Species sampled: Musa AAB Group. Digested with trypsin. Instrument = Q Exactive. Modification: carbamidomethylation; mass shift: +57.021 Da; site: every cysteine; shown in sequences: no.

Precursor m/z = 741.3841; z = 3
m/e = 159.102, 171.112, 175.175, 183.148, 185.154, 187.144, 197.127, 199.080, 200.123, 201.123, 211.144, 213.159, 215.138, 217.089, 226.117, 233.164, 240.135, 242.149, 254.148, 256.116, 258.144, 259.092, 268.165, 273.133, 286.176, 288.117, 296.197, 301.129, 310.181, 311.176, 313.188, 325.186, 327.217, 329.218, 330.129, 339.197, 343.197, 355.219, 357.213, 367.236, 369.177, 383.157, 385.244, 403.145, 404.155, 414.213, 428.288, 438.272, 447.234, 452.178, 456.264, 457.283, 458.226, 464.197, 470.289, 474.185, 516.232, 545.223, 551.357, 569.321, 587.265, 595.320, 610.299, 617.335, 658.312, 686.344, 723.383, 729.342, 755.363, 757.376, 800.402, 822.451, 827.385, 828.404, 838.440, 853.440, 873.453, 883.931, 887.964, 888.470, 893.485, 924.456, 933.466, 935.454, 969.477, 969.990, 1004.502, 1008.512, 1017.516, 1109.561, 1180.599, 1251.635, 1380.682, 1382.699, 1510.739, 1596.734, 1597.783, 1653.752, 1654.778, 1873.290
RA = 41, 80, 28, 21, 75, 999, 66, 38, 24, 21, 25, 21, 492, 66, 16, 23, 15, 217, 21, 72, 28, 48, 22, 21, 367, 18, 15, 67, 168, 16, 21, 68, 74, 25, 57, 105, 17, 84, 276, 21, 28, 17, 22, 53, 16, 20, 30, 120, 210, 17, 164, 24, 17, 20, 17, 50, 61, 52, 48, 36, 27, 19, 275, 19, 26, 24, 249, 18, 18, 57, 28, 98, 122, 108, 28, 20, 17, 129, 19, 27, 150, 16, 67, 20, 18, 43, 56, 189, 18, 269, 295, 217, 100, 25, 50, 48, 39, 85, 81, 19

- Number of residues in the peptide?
  21 residues.

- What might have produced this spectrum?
  1. TLAAVLGSEEAATDAVIYHYK (very strong)

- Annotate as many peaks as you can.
  m/z 187.144: a2
m/z 215.138: b2
m/z 286.176: b3
m/z 1180.599: y10
m/z 357.213: b4
m/z 610.299: y4
m/z 1109.561: y9
m/z 723.383: y5
m/z 1251.635: y11
m/z 242.149: int. AAV
m/z 447.234: y3
m/z 1008.512: y8
m/z 893.485: y7
m/z 883.931: y16 2+
m/z 827.385: y15 2+
m/z 438.272: b5-H2O
m/z 1380.682: y12
m/z 822.451: y6
m/z 171.112: int. AV
m/z 933.466: y17 2+
m/z 301.129: int. YH
m/z 197.127: b2-H2O
m/z 330.129: int. EEA
m/z 1004.502: y19 2+
m/z 403.145: int. GSEE
m/z 259.092: int. EE
m/z 551.357: b6-H2O
m/z 258.144: int. LGS
m/z 329.218: a4
m/z 268.165: b3-H2O
m/z 213.159: int. VL
m/z 273.133: int. YH-CO
m/z 414.213: int. IYH
m/z 288.117: int. ATD
m/z 755.363: y13 2+
m/z 924.456: y17-H2O 2+
m/z 240.135: int. LGS-H2O

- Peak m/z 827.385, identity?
  The peak at m/z 827.385 is assigned to y15 2+, which represents the last 15 residues (GSEEAATDAVIYHYK), charge 2+.

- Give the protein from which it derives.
  (wild Malaysian banana) hypothetical protein (GSMUA_253350.1, A0A804IZJ2, Musa acuminata), residues 61 to 81.

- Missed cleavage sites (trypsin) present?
  No site was missed.

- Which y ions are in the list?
  y3, y4, y5, y6, y7, y8, y9, y10, y11, y12, y13, y15, y16, y17 and y19.